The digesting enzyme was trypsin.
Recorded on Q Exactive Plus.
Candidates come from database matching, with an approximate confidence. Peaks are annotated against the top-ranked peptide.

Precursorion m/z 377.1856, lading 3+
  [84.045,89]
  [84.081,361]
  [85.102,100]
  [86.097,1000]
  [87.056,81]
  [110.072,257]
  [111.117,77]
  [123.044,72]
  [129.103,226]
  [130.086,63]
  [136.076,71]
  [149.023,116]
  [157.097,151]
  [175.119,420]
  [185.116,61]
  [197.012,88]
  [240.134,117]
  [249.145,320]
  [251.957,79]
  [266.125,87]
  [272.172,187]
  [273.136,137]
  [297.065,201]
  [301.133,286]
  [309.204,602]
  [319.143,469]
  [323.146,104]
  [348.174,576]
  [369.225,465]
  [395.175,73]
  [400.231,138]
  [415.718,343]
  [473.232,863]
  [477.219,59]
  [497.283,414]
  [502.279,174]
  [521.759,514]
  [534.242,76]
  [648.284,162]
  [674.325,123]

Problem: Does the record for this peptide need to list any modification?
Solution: Reportable modification: yes; carbamidomethylation on C7.

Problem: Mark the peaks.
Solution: y1 +R (175.12), y5 (674.33), y6^2 +R (415.72), y7^2 +D (473.23), y8^2 +P (521.76), y8^3 (348.17), a2 (157.10), immonium E-H2O (84.05), immonium L/I (86.10)

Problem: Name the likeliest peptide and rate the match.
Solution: SPDRPEC(+57.02)IR
Confidence: confident
Competing matches: none close